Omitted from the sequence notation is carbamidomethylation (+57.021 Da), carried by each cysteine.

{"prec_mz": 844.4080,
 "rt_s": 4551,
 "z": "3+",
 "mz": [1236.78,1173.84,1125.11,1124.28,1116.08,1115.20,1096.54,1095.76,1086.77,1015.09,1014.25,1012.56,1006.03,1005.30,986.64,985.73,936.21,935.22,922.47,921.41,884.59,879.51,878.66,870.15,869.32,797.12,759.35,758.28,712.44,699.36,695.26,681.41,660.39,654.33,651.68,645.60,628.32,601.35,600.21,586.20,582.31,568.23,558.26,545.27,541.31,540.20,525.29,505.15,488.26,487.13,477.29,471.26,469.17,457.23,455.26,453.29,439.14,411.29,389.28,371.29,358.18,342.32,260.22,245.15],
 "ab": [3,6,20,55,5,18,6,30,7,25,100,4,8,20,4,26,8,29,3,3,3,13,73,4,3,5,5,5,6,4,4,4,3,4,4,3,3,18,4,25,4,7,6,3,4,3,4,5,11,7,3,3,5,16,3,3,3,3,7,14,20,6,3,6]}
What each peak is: y5 525.29, y6 +G 582.31, y10 884.59, y11 +Q 1012.56, y13 +SH 1236.78, y17(2+) 797.12, y18(2+) +Y 878.66, y18(3+) 586.20, y19(2+) +I 935.22, y20(2+) +T 985.73, y21(2+) +G 1014.25, y22(2+) +Y 1095.76, y23(2+) +G 1124.28, y24(2+) +V 1173.84, b4 342.32, b5 +Y 505.15, y23-18(2+) 1115.20, b5-18 487.13, b5-17 488.26, b6-17 545.27, b9-18 921.41, b9-17 922.47, y21-18(2+) or y21-17(2+) 1005.30
First choice: ANVGYGTIYPGAMSHQSGSAGHLAGK (0.99)
Elemental formula: C109H167N33O35S; Monoisotopic mass: 2530.2023 Da; Mass error: -0.1 ppm; Intensity explained: 61%; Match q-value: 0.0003; Species: Bdellovibrio bacteriovorus; Precursor neutral mass: 2530.202 Da

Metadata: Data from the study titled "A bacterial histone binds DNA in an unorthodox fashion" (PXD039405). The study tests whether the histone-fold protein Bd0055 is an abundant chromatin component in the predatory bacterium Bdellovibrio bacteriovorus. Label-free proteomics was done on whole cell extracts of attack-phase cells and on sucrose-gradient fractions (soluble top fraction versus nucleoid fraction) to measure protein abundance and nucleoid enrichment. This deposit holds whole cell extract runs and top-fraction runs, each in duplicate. Recorded for this sample: organism: Bdellovibrio bacteriovorus; material: cells; extract: sucrose gradient top fraction (soluble cytosolic proteins); method: LTQ Orbitrap Velos, CID, 120 min stepped gradient. Digestion was done with trypsin. Fragmentation type: CID. Fragment masses are of low resolution, good to about 0.5 m/z.